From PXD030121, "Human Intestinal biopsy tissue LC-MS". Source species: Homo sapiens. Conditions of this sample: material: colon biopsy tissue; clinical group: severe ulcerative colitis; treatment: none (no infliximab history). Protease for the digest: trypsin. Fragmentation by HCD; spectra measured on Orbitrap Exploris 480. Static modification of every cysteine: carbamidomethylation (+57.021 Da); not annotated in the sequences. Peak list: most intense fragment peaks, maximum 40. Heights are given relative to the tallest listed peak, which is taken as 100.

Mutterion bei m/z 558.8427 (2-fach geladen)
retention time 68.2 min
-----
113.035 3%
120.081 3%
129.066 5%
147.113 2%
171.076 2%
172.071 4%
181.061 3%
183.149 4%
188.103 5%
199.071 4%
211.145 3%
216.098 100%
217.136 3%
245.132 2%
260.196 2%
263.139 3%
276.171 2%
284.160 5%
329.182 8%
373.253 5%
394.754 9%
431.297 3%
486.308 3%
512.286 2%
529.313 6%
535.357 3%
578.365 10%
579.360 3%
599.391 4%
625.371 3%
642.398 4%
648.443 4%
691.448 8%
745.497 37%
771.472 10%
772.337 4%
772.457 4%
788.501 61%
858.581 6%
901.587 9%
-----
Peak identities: immonium F = 120.081, y_1 = 147.113, internal LP-CO = 183.149, a_2 = 188.103, b_2-NH3 = 199.071, internal LP = 211.145, b_2 = 216.098, y_2 = 260.196, b_3 = 329.182, y_6 2+ = 394.754, y_3 = 431.297, internal PIFK[+43.0058] = 529.313, y_4 = 578.365, internal PIFK[+43.0058]L = 642.398, y_5 = 691.448, y_6-NH3 = 771.472, y_6 = 788.501, y_7 = 901.587
Top candidate: TNLPIFK[+43.0058]LK
Match confidence: 0.90
Runners-up: none found
Modifications: carbamylation on K7
Calculated monoisotopic mass: 1115.6703 Da
Mass error: +0.5 ppm
Cleavages seen: 7 of 8
Observed mass: 1115.671 Da